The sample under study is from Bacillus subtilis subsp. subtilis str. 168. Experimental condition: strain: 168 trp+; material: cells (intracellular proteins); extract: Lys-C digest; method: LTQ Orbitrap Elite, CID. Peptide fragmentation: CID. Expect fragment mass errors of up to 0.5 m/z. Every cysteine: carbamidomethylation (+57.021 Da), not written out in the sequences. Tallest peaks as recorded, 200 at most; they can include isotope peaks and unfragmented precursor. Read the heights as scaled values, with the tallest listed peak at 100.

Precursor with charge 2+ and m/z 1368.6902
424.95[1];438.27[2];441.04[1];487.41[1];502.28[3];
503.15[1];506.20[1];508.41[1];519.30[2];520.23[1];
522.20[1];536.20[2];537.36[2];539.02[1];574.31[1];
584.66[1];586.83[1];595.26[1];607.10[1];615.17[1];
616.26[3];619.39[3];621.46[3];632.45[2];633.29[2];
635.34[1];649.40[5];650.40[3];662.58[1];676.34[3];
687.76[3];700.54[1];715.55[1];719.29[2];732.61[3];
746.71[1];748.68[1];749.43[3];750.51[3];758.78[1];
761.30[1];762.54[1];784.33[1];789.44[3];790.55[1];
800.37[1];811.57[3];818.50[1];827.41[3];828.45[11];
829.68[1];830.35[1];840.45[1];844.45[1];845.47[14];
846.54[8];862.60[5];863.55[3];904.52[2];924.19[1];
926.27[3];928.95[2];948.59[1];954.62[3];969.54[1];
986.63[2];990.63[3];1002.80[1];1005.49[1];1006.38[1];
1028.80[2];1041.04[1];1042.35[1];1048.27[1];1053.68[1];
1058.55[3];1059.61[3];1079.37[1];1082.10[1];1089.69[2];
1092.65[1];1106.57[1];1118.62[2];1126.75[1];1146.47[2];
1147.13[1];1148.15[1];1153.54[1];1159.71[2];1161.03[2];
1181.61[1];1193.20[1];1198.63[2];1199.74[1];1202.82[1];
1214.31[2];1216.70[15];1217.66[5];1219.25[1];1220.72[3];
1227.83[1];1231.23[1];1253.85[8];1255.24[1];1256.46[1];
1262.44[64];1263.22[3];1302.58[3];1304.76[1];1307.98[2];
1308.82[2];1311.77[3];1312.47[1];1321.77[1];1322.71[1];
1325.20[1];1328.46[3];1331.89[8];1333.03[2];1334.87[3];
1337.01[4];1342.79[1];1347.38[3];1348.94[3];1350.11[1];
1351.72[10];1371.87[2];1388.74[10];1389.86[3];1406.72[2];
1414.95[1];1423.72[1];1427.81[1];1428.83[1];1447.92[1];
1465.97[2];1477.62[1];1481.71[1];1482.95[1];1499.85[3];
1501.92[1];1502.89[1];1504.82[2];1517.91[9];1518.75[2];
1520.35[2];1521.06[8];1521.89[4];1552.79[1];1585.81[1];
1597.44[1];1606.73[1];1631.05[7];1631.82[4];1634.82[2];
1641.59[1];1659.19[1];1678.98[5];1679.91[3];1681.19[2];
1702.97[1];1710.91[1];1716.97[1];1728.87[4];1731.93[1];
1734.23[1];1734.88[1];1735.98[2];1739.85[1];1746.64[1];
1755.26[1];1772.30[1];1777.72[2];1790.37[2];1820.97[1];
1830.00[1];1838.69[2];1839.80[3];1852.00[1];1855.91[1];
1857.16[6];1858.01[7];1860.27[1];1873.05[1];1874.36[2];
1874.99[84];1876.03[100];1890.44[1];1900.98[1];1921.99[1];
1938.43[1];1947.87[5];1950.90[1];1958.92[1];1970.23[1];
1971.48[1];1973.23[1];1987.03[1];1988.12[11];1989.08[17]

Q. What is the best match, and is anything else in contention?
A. NVPNNPIIPFIEGDGTGPDIWNAASK
How sure: very strong

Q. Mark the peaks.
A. y6 at 676.34, y7 at 789.44, y10 at 1058.55, y12 at 1216.70, y14 at 1388.74, y15 at 1517.91, y16 at 1631.05, y18 at 1874.99, y19 at 1988.12, y24^2 at 1262.44, y25^2 at 1311.77, b7 at 749.43, b8 at 862.60, b12 at 1348.94, b14 at 1521.06, b16 at 1678.98, b17 at 1735.98, y15-H2O at 1499.85, y18-H2O at 1857.16, b6-NH3 at 619.39, b7-NH3 at 732.61, b8-NH3 at 845.47, b10-NH3 at 1089.69, b12-NH3 or y13 at 1331.89, y7 13C at 790.55, b8-NH3 13C at 846.54, b8 13C at 863.55, y12 13C at 1217.66, b12 13C at 1350.11, y14 13C at 1389.86, y15 13C at 1518.75, b14 13C at 1521.89, b16 13C at 1679.91, y18 13C at 1876.03

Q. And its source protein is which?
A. Isocitrate dehydrogenase [NADP] (icd, P39126), residues 15 to 40.

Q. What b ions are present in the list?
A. b7, b8, b12, b14, b16 and b17.

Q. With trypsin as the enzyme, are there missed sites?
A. No, none.